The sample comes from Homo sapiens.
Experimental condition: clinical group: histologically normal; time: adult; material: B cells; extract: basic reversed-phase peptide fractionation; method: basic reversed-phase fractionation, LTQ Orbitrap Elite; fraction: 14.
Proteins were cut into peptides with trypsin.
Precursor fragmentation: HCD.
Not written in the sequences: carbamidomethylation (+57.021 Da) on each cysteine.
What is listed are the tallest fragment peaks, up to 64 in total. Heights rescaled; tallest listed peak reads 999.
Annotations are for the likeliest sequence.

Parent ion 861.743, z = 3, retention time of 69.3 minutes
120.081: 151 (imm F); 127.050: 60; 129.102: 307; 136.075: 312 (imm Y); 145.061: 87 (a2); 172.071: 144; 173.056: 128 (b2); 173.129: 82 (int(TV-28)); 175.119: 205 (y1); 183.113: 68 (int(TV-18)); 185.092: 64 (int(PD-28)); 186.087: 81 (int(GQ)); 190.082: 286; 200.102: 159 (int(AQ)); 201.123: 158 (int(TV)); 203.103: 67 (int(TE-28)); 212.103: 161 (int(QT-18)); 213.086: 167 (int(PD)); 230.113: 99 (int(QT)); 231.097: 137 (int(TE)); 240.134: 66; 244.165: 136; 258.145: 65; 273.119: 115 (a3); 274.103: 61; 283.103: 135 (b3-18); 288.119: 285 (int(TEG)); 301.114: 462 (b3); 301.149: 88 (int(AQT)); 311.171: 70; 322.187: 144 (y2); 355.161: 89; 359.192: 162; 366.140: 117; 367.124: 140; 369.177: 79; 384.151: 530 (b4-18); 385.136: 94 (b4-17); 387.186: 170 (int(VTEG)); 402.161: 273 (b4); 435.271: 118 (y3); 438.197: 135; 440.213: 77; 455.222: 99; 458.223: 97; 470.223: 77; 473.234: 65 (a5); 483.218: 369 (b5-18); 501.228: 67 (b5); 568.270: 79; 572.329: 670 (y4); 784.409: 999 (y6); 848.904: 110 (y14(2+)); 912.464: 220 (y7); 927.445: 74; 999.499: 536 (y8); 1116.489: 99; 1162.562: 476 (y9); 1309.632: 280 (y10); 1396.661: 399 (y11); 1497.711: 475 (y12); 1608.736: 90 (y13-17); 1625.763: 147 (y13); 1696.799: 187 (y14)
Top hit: N(+0.98)GQTVTEGVAQTSFYSQPDHLFR
Confidence: probable
Lower-ranked matches: NGQ(+0.98)TVTEGVAQTSFYSQPDHLFR, outside chance
Localization is not certain.
Modified residues: deamidation on N1
Formula: C113H167N31O39
Monoisotopic mass: 2582.2037 Da
Backbone bonds with an ion: 17 of 22
Source protein: HLA class II histocompatibility antigen, DO alpha chain (HLA-DOA, P06340)
Residues: 150-172
Organism: Homo sapiens
Neutral mass: 2582.207 Da